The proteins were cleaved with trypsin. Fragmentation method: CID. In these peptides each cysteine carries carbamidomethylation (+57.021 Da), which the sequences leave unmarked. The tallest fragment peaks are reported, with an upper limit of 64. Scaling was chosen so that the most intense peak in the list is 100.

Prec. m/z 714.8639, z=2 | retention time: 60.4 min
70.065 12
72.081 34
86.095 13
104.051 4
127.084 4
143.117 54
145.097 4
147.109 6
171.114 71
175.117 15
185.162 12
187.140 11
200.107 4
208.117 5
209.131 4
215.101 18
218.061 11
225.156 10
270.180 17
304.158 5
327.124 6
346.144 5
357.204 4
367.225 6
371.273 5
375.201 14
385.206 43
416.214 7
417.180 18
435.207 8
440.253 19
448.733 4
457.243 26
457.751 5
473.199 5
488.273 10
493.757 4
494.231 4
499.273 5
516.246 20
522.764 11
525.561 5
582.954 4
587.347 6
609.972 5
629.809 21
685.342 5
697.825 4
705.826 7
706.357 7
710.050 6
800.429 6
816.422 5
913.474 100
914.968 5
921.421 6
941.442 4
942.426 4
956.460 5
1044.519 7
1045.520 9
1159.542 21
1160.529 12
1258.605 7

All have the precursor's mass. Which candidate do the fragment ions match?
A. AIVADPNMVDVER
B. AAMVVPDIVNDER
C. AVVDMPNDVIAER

The answer is AVVDMPNDVIAER, option C.

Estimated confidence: 0.99
Ions assigned:
  70.065 Imm-P
  72.081 Imm-V
  86.095 Imm-L/I
  104.051 Imm-M
  143.117 a2
  171.114 b2
  175.117 y1
  215.101 int VD
  270.180 b3
  304.158 y2
  346.144 int VDM
  375.201 y3
  385.206 b4
  448.733 y8-NH3^2+
  457.243 y8^2+
  516.246 b5
  522.764 y9^2+
  587.347 y5
  629.809 y11^2+
  685.342 y6-NH3
  706.357 parent-NH3^2+
  816.422 y7
  913.474 y8
  941.442 b9
  1044.519 y9
  1045.520 y9 iso1
  1159.542 y10
  1258.605 y11